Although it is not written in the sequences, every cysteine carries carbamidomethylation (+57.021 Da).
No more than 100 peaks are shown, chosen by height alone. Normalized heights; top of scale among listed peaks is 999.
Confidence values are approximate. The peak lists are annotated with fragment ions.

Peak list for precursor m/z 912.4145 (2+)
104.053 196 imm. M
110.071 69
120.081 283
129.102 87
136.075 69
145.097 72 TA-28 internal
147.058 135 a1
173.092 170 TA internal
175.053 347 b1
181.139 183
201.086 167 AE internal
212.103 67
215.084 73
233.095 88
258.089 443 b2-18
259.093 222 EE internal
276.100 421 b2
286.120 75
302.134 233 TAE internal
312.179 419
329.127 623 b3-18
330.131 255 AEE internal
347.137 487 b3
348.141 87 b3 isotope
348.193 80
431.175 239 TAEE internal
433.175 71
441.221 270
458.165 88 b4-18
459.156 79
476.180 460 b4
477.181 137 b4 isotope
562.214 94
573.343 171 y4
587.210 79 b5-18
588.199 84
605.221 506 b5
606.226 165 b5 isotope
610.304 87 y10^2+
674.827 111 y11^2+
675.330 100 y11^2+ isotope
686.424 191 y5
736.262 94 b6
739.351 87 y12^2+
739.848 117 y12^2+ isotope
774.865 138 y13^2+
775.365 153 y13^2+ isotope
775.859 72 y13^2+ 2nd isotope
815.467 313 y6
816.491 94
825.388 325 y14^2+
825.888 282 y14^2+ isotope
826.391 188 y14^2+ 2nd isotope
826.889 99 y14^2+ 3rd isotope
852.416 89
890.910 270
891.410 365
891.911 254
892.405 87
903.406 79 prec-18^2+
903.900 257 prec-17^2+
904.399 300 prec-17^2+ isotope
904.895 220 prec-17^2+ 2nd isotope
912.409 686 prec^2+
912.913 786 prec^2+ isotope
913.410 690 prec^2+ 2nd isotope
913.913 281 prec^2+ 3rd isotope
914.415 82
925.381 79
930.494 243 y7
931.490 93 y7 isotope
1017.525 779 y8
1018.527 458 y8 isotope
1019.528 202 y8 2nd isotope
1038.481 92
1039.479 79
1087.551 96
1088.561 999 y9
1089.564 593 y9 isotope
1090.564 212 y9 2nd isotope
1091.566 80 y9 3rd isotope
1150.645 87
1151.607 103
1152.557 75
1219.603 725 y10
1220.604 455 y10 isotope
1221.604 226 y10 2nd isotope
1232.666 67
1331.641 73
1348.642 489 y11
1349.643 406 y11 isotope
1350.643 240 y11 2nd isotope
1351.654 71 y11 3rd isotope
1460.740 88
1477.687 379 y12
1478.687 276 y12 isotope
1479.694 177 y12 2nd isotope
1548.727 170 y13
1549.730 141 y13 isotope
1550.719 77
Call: (carb)-MTAEEMASDELRELR
Match confidence: secure, 99%
Share of listed intensity explained: 82% | Cleavages seen: 11 of 14 | Neutral mass: 1822.814 Da | Residues the ladder does not order: R12-R15

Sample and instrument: Taxonomy: Homo sapiens. Experimental condition: extract: whole proteome; method: triplex SILAC (light/medium/heavy), basic reversed-phase fractionation, Q Exactive; silac mix: light lenalidomide 1 uM, medium lenalidomide 10 uM, heavy DMSO; fraction: 10. Protease for the digest: trypsin. Fragmentation was carried out by HCD.